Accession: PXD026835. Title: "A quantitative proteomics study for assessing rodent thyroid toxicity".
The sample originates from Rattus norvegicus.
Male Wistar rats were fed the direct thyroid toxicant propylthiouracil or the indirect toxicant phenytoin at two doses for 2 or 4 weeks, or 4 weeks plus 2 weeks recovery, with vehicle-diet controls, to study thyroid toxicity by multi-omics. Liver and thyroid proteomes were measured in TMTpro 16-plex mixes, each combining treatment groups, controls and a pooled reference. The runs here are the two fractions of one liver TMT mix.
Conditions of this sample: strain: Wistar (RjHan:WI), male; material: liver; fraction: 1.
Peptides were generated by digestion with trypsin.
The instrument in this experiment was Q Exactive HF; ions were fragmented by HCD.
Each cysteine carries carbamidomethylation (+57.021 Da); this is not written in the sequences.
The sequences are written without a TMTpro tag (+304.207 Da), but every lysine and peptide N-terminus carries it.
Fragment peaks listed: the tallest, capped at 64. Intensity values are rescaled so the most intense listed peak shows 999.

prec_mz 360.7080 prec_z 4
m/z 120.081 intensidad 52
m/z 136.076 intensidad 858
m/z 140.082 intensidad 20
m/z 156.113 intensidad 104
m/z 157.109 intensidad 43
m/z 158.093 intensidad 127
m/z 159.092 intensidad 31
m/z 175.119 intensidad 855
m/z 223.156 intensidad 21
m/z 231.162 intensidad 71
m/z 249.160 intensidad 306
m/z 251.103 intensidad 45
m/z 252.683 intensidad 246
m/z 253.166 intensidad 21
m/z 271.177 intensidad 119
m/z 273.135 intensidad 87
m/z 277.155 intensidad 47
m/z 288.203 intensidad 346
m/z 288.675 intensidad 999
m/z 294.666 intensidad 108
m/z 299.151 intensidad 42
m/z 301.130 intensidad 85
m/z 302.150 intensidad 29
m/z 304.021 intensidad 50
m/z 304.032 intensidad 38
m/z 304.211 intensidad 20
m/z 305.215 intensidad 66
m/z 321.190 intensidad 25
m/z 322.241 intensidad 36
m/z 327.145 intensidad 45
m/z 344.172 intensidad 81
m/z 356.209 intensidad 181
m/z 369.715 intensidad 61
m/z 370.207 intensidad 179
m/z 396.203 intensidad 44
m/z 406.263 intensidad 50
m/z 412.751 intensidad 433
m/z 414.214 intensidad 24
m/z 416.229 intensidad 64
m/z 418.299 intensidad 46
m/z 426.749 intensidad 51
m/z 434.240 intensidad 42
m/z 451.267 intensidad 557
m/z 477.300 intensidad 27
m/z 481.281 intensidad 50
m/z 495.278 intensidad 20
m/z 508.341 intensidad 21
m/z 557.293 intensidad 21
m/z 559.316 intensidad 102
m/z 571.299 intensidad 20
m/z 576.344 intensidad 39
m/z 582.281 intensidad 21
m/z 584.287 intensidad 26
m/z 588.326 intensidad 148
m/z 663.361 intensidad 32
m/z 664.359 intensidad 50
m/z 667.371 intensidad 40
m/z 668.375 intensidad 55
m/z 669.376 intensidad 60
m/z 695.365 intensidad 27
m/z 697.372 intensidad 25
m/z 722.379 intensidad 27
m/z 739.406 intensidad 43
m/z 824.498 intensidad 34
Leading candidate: RDYLHYIR (0.99)
Mods: only the fixed ones | Molecular formula: C60[13C]7H103N17[15N]2O16 | Calculated monoisotopic mass: 1438.8006 Da | Share of listed intensity explained: 73% | Cleavages seen: 7 of 7 | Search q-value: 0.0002 | Neutral mass: 1438.803 Da | Residues whose order the peaks leave open: none
Matched peaks:
288.675 → b(2)++
136.076 → imm. Y
175.119 → y(1)
451.267 → y(3)
288.203 → y(2)
249.160 → internal YL-CO
356.209 → precursor-H2O++++
370.207 → b(3)++
588.326 → y(4)
158.093 → y(1)-NH3
271.177 → y(2)-NH3
294.666 → y(4)++
559.316 → b(2)-NH3
273.135 → internal HY-CO
301.130 → internal HY
231.162 → b(1)++
305.215 → tag ion
426.749 → b(4)++
277.155 → internal YL
739.406 → b(3)
157.109 → y(1)-H2O
434.240 → y(3)-NH3
576.344 → b(2)
722.379 → b(3)-NH3
414.214 → internal YLH
495.278 → b(5)++
571.299 → y(4)-NH3